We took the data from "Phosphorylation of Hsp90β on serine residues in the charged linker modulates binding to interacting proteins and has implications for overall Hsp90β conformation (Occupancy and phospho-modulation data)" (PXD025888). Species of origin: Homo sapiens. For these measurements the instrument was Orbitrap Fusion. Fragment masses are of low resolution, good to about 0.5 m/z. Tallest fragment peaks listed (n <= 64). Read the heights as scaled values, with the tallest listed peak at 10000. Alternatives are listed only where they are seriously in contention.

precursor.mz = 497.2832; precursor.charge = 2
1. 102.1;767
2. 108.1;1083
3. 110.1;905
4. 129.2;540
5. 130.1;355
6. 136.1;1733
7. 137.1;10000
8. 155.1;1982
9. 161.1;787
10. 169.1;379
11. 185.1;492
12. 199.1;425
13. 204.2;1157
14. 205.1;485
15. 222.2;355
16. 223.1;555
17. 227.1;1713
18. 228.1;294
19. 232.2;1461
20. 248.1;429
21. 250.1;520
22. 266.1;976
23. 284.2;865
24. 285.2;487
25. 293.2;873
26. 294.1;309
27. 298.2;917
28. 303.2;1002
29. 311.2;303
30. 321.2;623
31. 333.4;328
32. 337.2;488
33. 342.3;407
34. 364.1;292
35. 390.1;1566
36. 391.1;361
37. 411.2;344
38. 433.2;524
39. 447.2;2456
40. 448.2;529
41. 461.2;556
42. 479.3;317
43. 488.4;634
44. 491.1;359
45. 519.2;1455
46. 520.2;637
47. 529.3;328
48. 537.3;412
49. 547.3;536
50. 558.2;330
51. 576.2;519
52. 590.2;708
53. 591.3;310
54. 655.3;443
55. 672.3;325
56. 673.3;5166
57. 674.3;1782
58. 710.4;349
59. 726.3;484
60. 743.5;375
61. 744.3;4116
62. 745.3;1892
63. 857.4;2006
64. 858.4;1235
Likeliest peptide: K(+8.01)LAPEYEK(+8.01)
Estimated confidence: secure, 99%
Not ruled out: n/a
Modifications: a heavy SILAC label on K1 and a heavy SILAC label on K8; Theoretical neutral mass: 992.5513 Da; Mass error: +0.5 ppm; Matched intensity: 65%
Identified fragments:
1. 102.1;767 (?)
2. 108.1;1083 (?)
3. 110.1;905 (?)
4. 129.2;540 (?)
5. 130.1;355 (?)
6. 136.1;1733 (imm Y)
7. 137.1;10000 (y1-H2O+)
8. 155.1;1982 (y1+)
9. 161.1;787 (?)
10. 169.1;379 (?)
11. 185.1;492 (?)
12. 199.1;425 (?)
13. 204.2;1157 (?)
14. 205.1;485 (?)
15. 222.2;355 (a2+)
16. 223.1;555 (?)
17. 227.1;1713 (?)
18. 228.1;294 (?)
19. 232.2;1461 (b2-H2O+)
20. 248.1;429 (?)
21. 250.1;520 (b2+)
22. 266.1;976 (y2-H2O+)
23. 284.2;865 (y2+)
24. 285.2;487 (?)
25. 293.2;873 (a3+)
26. 294.1;309 (?)
27. 298.2;917 (?)
28. 303.2;1002 (b3-H2O+)
29. 311.2;303 (?)
30. 321.2;623 (b3+)
31. 333.4;328 (?)
32. 337.2;488 (?)
33. 342.3;407 (?)
34. 364.1;292 (?)
35. 390.1;1566 (?)
36. 391.1;361 (?)
37. 411.2;344 (?)
38. 433.2;524 (?)
39. 447.2;2456 (y3+)
40. 448.2;529 (y3+ isotope)
41. 461.2;556 (?)
42. 479.3;317 (?)
43. 488.4;634 (?)
44. 491.1;359 (?)
45. 519.2;1455 (?)
46. 520.2;637 (?)
47. 529.3;328 (b5-H2O+)
48. 537.3;412 (?)
49. 547.3;536 (b5+)
50. 558.2;330 (y4-H2O+)
51. 576.2;519 (y4+)
52. 590.2;708 (?)
53. 591.3;310 (?)
54. 655.3;443 (y5-H2O+)
55. 672.3;325 (?)
56. 673.3;5166 (y5+)
57. 674.3;1782 (y5+ isotope)
58. 710.4;349 (b6+)
59. 726.3;484 (y6-H2O+)
60. 743.5;375 (?)
61. 744.3;4116 (y6+)
62. 745.3;1892 (y6+ isotope)
63. 857.4;2006 (y7+)
64. 858.4;1235 (y7+ isotope)